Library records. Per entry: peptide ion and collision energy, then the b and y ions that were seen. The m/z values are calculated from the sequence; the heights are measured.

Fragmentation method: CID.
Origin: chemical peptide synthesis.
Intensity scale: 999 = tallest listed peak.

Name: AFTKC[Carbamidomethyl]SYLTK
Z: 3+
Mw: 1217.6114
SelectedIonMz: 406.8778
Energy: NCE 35
mzs: [147.1128, 181.1259, 219.1128, 248.1605, 262.6576, 304.6467, 306.1736, 320.1605, 348.1627, 361.2445, 386.1889, 429.6944, 448.2554, 450.2364, 486.2364, 500.7602, 524.3079, 536.7603, 574.2944, 608.2861, 611.3399, 695.3181, 771.3705, 858.3815, 899.4655, 971.4655, 1000.5132]
intensities: [22, 10, 133, 36, 21, 12, 14, 22, 14, 193, 66, 38, 5, 46, 13, 999, 43, 30, 90, 4, 21, 9, 14, 3, 1, 1, 1]
ion: ["y1", "y3++", "b2", "y2", "y4++", "b5++", "y5++", "b3", "b6++", "y3", "y6++", "b7++", "b4", "y7++", "b8++", "y8++", "y4", "b9++", "y9++", "b5", "y5", "b6", "y6", "b7", "y7", "b8", "y8"]

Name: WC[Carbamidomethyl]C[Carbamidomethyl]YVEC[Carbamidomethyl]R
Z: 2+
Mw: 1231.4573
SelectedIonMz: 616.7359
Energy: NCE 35
mzs: [175.1190, 282.1339, 335.1496, 347.1172, 443.6809, 464.1922, 507.1479, 523.6962, 563.2606, 670.2112, 726.3239, 769.2796, 886.3546, 898.3222, 1046.3853, 1058.3529]
intensities: [6, 1, 225, 300, 22, 323, 114, 111, 277, 46, 295, 110, 999, 75, 104, 21]
ion: ["y1", "y4++", "y2", "b2", "y6++", "y3", "b3", "y7++", "y4", "b4", "y5", "b5", "y6", "b6", "y7", "b7"]

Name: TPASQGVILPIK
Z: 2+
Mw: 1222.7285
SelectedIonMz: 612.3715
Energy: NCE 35
mzs: [199.1077, 260.1969, 270.1448, 357.1768, 357.2496, 370.2574, 434.2867, 470.3337, 477.8028, 485.2354, 513.3213, 542.2569, 561.8477, 583.4178, 641.3253, 682.4861, 739.5076, 754.4094, 867.4935, 867.5662, 954.5983, 964.5462, 1025.6354, 1077.6302, 1122.6881]
intensities: [73, 43, 159, 923, 923, 13, 58, 402, 9, 160, 87, 43, 764, 447, 104, 128, 999, 254, 943, 943, 504, 37, 356, 168, 18]
ion: ["b2", "y2", "b3", "b4", "y3", "y7++", "y8++", "y4", "y9++", "b5", "y10++", "b6", "y11++", "y5", "b7", "y6", "y7", "b8", "b9", "y8", "y9", "b10", "y10", "b11", "y11"]

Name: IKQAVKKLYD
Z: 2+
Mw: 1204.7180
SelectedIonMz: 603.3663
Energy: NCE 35
mzs: [242.1863, 297.1081, 333.6947, 370.2449, 383.2289, 398.7738, 410.1922, 418.7475, 441.2820, 455.3158, 482.7767, 536.8475, 538.2871, 540.3504, 546.8242, 666.3821, 668.4454, 765.4505, 796.5403, 836.4876, 909.6244, 964.5462, 1072.6877, 1092.6411]
intensities: [98, 99, 1, 112, 2, 23, 21, 4, 39, 152, 124, 999, 186, 133, 315, 165, 72, 106, 91, 224, 159, 203, 2, 3]
ion: ["b2", "y2", "y5++", "b3", "y6++", "b7++", "y3", "y7++", "b4", "b8++", "y8++", "b9++", "y4", "b5", "y9++", "y5", "b6", "y6", "b7", "y7", "b8", "y8", "b9", "y9"]

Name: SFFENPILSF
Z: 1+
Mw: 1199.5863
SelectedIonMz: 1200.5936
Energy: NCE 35
mzs: [382.1761, 479.2864, 511.2187, 576.3392, 625.2617, 690.3821, 722.3144, 819.4247, 835.3985, 948.4825, 966.4931, 1035.5145, 1113.5615]
intensities: [5, 7, 9, 323, 65, 73, 32, 35, 227, 999, 58, 851, 1]
ion: ["b3", "y4", "b4", "y5", "b5", "y6", "b6", "y7", "b7", "b8", "y8", "b9", "y9"]

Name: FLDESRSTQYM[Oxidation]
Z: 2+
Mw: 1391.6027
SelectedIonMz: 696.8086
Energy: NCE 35
mzs: [261.1598, 329.1166, 376.1867, 401.1816, 457.1751, 468.7247, 505.2293, 509.2189, 532.7540, 558.2228, 566.7324, 592.2613, 614.2856, 623.2744, 645.2549, 748.3624, 801.3560, 835.3945, 888.3880, 936.4421, 1017.4306, 1064.5007, 1132.4575, 1227.5641, 1245.5416]
intensities: [78, 663, 89, 1, 104, 2, 63, 6, 21, 109, 79, 30, 117, 46, 100, 231, 89, 107, 185, 247, 113, 999, 368, 430, 8]
ion: ["b2", "y2", "b3", "y6++", "y3", "b8++", "b4", "y8++", "b9++", "y4", "y9++", "b5", "b10++", "y10++", "y5", "b6", "y6", "b7", "y7", "b8", "y8", "b9", "y9", "b10", "y10"]

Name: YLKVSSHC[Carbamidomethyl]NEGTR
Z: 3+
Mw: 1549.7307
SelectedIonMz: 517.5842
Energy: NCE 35
mzs: [167.0977, 175.1190, 203.1284, 231.6190, 276.1666, 277.1547, 288.6404, 296.1787, 333.1881, 368.6558, 405.2496, 408.2242, 437.1852, 462.2307, 480.7012, 488.2395, 504.3181, 524.2172, 545.2609, 573.7515, 576.2736, 591.3501, 609.7822, 637.7990, 638.2930, 678.3821, 688.8168, 694.3410, 736.3043, 815.4410, 873.3632, 960.3952, 975.4717, 1047.4272, 1146.4956]
intensities: [1, 13, 1, 1, 13, 67, 2, 2, 66, 53, 28, 32, 76, 42, 62, 81, 127, 55, 20, 266, 125, 18, 27, 999, 999, 15, 10, 138, 166, 29, 11, 5, 1, 9, 1]
ion: ["y3++", "y1", "b3++", "y4++", "y2", "b2", "y5++", "b5++", "y3", "y6++", "b3", "b7++", "y7++", "y4", "y8++", "b8++", "b4", "y9++", "b9++", "y10++", "y5", "b5", "b10++", "y11++", "b11++", "b6", "b12++", "y12++", "y6", "b7", "y7", "y8", "b8", "y9", "y10"]

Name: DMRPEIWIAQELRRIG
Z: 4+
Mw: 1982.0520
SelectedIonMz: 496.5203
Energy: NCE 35
mzs: [173.1159, 189.1234, 202.0916, 205.4747, 247.0747, 248.4889, 251.1664, 291.1751, 307.7085, 315.1392, 345.2245, 352.5489, 371.6812, 372.2298, 403.1758, 414.5753, 436.2591, 471.7776, 500.2286, 501.3256, 521.2629, 527.6351, 528.3196, 556.7815, 614.4097, 620.8108, 621.3593, 623.3489, 629.2712, 677.9013, 685.3321, 742.3552, 742.4226, 743.4523, 790.9490, 928.4346, 934.5198, 954.5173, 1041.5186, 1112.5558]
intensities: [4, 5, 4, 5, 15, 3, 14, 3, 40, 33, 2, 158, 86, 43, 34, 845, 106, 999, 2, 2, 137, 29, 830, 28, 12, 7, 496, 36, 202, 24, 11, 368, 368, 151, 4, 98, 1, 1, 2, 1]
ion: ["y3++", "y2", "b3++", "y5+++", "b2", "y6+++", "y4++", "y7+++", "y5++", "b5++", "y3", "y9+++", "b6++", "y6++", "b3", "y10+++", "y7++", "y8++", "b4", "y4", "b8++", "y13+++", "y9++", "b9++", "y5", "b10++", "y10++", "y15+++", "b5", "y11++", "b11++", "b6", "y12++", "y6", "y13++", "b7", "y15++", "b15++", "b8", "b9"]

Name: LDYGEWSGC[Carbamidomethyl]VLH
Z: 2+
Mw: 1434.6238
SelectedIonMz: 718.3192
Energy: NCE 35
mzs: [229.1183, 269.1608, 368.2292, 392.1816, 449.2031, 494.2213, 522.7320, 528.2599, 578.2457, 585.2814, 604.2637, 661.7772, 672.3134, 764.3250, 851.3570, 858.3927, 908.3785, 987.4353, 1044.4568, 1068.4092, 1167.4775, 1207.5200, 1280.5616, 1322.5470]
intensities: [21, 26, 50, 34, 42, 15, 7, 95, 379, 524, 999, 74, 752, 334, 202, 989, 65, 165, 372, 59, 48, 127, 110, 17]
ion: ["b2", "y2", "y3", "b3", "b4", "y8++", "y9++", "y4", "b5", "y5", "y10++", "y11++", "y6", "b6", "b7", "y7", "b8", "y8", "y9", "b9", "b10", "y10", "b11", "y11"]

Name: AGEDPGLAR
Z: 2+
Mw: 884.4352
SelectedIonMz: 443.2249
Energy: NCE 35
mzs: [129.0659, 175.1190, 246.1561, 257.1608, 258.1085, 314.6743, 359.2401, 373.1354, 379.1956, 407.7063, 416.2616, 470.1881, 513.3143, 527.2096, 628.3413, 640.2937, 711.3308, 757.3839, 814.4053]
intensities: [24, 39, 155, 102, 95, 20, 19, 591, 82, 80, 67, 27, 999, 14, 295, 70, 30, 47, 23]
ion: ["b2", "y1", "y2", "y5++", "b3", "y6++", "y3", "b4", "y7++", "y8++", "y4", "b5", "y5", "b6", "y6", "b7", "b8", "y7", "y8"]

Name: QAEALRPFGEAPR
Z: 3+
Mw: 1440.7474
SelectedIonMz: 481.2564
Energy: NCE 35
mzs: [136.5895, 172.1080, 175.1190, 200.1030, 236.6293, 265.1401, 272.1717, 329.1456, 335.1876, 343.2088, 387.2007, 400.1827, 457.2481, 465.2512, 472.2514, 485.7589, 513.2667, 521.7933, 529.2729, 550.2802, 557.3118, 585.7988, 621.8331, 634.3251, 657.3517, 669.3679, 676.3413, 773.3940, 913.4890, 970.5105, 1042.5792]
intensities: [1, 5, 7, 13, 2, 7, 11, 11, 7, 58, 155, 7, 2, 999, 32, 1, 6, 274, 49, 6, 198, 2, 494, 29, 27, 3, 11, 75, 1, 1, 1]
ion: ["y2++", "y3++", "y1", "b2", "y4++", "y5++", "y2", "b3", "b6++", "y3", "y7++", "b4", "b8++", "y8++", "y4", "b9++", "b5", "y9++", "y5", "b10++", "y10++", "b11++", "y11++", "b12++", "y12++", "b6", "y6", "y7", "b8", "b9", "y9"]

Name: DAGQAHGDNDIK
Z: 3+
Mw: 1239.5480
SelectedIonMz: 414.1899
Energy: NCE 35
mzs: [147.1128, 187.0713, 188.1155, 244.0928, 245.1370, 260.1969, 290.6273, 319.1381, 331.1612, 372.1514, 375.2238, 376.6516, 399.6907, 433.6730, 435.2092, 443.1885, 489.2667, 491.1865, 499.2385, 527.7493, 547.7285, 563.2678, 580.2474, 604.2937, 661.3151, 752.2958, 798.3741, 866.3387]
intensities: [12, 81, 7, 7, 3, 201, 8, 8, 4, 17, 3, 10, 33, 11, 182, 5, 9, 276, 67, 999, 29, 136, 1, 3, 12, 8, 4, 1]
ion: ["y1", "b2", "y3++", "b3", "y4++", "y2", "b6++", "b7++", "y6++", "b4", "y3", "b8++", "y7++", "b9++", "y8++", "b5", "y4", "b10++", "y9++", "y10++", "b11++", "y11++", "b6", "y5", "y6", "b8", "y7", "b9"]